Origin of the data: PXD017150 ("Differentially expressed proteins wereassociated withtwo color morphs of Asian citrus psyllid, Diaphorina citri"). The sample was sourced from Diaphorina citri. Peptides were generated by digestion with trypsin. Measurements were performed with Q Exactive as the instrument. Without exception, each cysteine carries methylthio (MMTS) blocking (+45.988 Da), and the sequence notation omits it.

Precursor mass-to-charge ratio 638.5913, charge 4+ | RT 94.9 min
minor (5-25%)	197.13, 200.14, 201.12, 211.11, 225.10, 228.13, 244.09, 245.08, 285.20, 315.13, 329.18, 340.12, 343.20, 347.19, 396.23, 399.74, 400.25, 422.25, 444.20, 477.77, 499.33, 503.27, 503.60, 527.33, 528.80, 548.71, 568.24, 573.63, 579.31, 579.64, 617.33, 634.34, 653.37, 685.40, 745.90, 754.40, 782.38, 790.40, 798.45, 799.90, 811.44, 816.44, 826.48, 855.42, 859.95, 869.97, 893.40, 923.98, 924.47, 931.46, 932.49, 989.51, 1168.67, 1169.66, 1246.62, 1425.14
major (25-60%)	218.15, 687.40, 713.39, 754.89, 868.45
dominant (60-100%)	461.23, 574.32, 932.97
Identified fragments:
y2-H2O 200.14
y2-NH3 201.12
y2 218.15
int(HS) 225.10
int(LN) 228.13
int(NE) 244.09
int(DE) 245.08
b2 285.20
int(NEA) 315.13
y3-H2O 329.18
int(LQT) 343.20
y3 347.19
y4-NH3 444.20
y4 461.23
b8(2+) 477.77
a4 499.33
b13(3+) 503.27
b4 527.33
y5 574.32
b15(3+) 579.31
b15(3+) isotope 579.64
parent-NH3(4+) 634.34
b11(2+) 653.37
a6 685.40
y6 687.40
b6 713.39
b13(2+) 754.40
b13(2+) isotope 754.89
y14-H2O(2+) 790.40
y7 816.44
b7 826.48
b15-NH3(2+) 859.95
b15(2+) 868.45
b16-H2O(2+) 923.98
b16-NH3(2+) 924.47
y8 931.46
b16(2+) 932.97
b17(2+) 989.51
b10 1168.67
y11 1246.62
Rank 1: RKLEGELQTLHSDLDELLNEAK (confidence 0.99)
Mods: none; Protein: Myosin heavy chain, muscle-like (LOC103512418, A0A3Q0IZQ4); Protein positions: 995-1016; Taxon: Diaphorina citri